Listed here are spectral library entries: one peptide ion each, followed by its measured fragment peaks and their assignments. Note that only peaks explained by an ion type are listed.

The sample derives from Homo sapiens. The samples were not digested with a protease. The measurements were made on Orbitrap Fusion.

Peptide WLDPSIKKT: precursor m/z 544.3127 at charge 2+
	84.082:0.019 imm(K-NH3)
	86.097:0.017 imm(L/I)
	159.094:0.060 imm(W)
	272.180:0.048 a2
	300.175:0.012 b2
	376.261:0.013 y3
	415.203:0.019 b3
	426.277:0.012 PSIK internal
	554.373:0.017 PSIKK internal
	673.433:0.093 y6
	788.462:0.053 y7
	901.546:0.017 y8
	1087.630:1.000 precursor
Confidence: very high, 99%

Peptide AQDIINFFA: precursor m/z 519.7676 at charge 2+
	86.096:0.104 imm(L/I)
	87.055:0.014 imm(N)
	120.081:1.000 imm(F)
	183.077:0.027 b2-NH3
	200.103:0.076 b2
	201.123:0.018 DI-CO internal
	228.135:0.035 IN internal
	229.119:0.036 DI internal
	234.124:0.035 NF-CO internal
	237.124:0.137 y2
	244.093:0.023 QD internal
	262.119:0.048 NF internal
	267.150:0.031 FF-CO internal
	295.145:0.020 FF internal
	298.104:0.022 b3-NH3
	315.131:0.173 b3
	357.178:0.019 QDI internal
	375.203:0.031 INF internal
	400.219:0.063 a4
	409.188:0.054 NFF internal
	411.188:0.012 b4-NH3
	428.215:0.145 b4
	456.246:0.015 DIIN internal
	498.235:0.082 y4
	510.765:0.011 precursor-H2O(2+)
	511.255:0.014 precursor-NH3(2+)
	513.303:0.030 a5
	541.299:0.127 b5
	611.319:0.048 y5
	638.315:0.021 b6-NH3
	655.341:0.107 b6
	774.416:0.014 a7
	784.402:0.013 b7-H2O
	785.383:0.103 b7-NH3
	802.409:0.579 b7
	839.428:0.015 y7
	949.476:0.158 b8
Confidence: very high, 99%

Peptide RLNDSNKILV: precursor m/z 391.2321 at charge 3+
	84.081:0.119 imm(K-NH3)
	86.096:0.323 imm(L/I)
	88.039:0.026 imm(D)
	112.087:0.035 imm(R-NH3)
	118.086:0.276 y1
	231.170:0.061 y2
	242.198:0.037 a2
	243.145:0.030 NK internal
	270.193:0.077 b2
	356.232:0.047 NKI internal
	367.209:0.023 b3-NH3
	384.235:0.167 b3
	405.714:0.026 b7-H2O(2+)
	469.314:0.040 NKIL internal
	472.350:0.036 y4
	482.236:0.073 b4-NH3
	499.263:0.454 b4
	518.800:0.042 b9-H2O(2+)
	558.297:0.035 a5
	568.284:0.039 b5-H2O
	586.295:0.097 b5
	586.393:0.136 y5
	672.342:0.037 a6
	673.420:0.023 y6
	683.311:0.034 b6-NH3
	700.338:0.191 b6
	811.405:0.136 b7-NH3
	828.433:0.397 b7
	913.518:0.158 a8
	923.506:0.524 b8-H2O
	941.517:0.749 b8
	1026.606:0.539 a9
	1037.576:0.165 b9-NH3
	1054.600:1.000 b9
	1171.676:0.148 precursor
Confidence: very high, 99%

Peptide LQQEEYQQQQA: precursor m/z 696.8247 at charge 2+
	136.076:0.133 imm(Y)
	218.113:0.263 y2
	242.150:0.205 b2
	387.150:0.167 QEE internal
	474.230:0.247 y4
	602.290:0.379 y5
	628.294:0.433 b5
	791.357:0.638 b6
	919.417:0.418 b7
	1175.539:0.321 b9
	1303.590:1.000 b10
Confidence: very high, 99%